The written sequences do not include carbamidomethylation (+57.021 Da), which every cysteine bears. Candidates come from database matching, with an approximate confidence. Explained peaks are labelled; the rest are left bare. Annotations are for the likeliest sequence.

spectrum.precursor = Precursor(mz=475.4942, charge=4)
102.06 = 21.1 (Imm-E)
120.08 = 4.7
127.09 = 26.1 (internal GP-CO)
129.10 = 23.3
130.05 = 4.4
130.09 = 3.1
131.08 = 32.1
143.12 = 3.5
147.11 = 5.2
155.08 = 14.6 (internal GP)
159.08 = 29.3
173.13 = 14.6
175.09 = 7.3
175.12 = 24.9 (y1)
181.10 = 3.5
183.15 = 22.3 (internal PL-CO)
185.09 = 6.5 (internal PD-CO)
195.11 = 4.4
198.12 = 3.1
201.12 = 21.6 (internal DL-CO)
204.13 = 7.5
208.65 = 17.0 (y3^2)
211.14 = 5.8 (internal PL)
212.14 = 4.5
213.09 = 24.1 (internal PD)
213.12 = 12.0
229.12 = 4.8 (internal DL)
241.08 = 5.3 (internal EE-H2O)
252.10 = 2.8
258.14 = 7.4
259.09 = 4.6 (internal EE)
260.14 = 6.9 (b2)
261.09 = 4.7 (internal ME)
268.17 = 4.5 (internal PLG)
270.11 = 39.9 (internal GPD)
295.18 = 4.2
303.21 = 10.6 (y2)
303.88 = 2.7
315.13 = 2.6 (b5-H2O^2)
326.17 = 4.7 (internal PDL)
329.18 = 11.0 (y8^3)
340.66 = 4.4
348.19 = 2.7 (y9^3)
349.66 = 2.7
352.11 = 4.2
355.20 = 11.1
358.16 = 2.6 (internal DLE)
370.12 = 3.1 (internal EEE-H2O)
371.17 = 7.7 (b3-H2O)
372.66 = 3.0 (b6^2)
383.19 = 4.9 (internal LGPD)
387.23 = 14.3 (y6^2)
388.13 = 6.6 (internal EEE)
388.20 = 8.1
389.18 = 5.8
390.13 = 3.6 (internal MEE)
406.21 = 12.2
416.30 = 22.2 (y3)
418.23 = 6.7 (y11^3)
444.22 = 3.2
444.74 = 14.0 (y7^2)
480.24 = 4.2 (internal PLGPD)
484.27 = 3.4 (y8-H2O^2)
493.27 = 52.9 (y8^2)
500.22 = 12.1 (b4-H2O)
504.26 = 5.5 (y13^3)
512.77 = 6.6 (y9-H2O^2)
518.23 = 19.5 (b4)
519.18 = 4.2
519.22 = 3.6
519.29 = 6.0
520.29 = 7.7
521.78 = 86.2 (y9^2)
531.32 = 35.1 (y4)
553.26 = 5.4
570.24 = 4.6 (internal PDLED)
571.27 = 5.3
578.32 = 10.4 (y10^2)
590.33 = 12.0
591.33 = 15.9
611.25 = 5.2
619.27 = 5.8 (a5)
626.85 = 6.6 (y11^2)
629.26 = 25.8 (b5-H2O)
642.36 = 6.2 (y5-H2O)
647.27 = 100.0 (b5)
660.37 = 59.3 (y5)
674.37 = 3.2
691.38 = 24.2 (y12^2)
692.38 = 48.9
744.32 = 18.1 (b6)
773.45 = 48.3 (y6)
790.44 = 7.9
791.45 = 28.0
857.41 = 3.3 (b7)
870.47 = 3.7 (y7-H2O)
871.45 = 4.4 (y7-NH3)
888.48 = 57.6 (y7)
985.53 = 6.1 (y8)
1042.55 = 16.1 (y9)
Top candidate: KMEEEPLGPDLEDLKR
Chance of being right: 99%
Chemical formula: C81H135N21O29S; Calculated mass: 1897.9455 Da; Precursor error: +1.1 ppm; Share of listed intensity explained: 72%; Bond coverage: 14 of 15; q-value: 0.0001; Measured neutral mass: 1897.948 Da; Residues the ladder does not order: K1-M2

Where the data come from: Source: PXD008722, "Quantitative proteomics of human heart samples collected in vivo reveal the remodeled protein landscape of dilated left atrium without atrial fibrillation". organism=Homo sapiens. Conditions of this sample: material: right atrium biopsy; clinical group: mitral valve regurgitation; fraction: 4. Proteins were cut into peptides with trypsin. Spectra were recorded on Q Exactive using HCD fragmentation.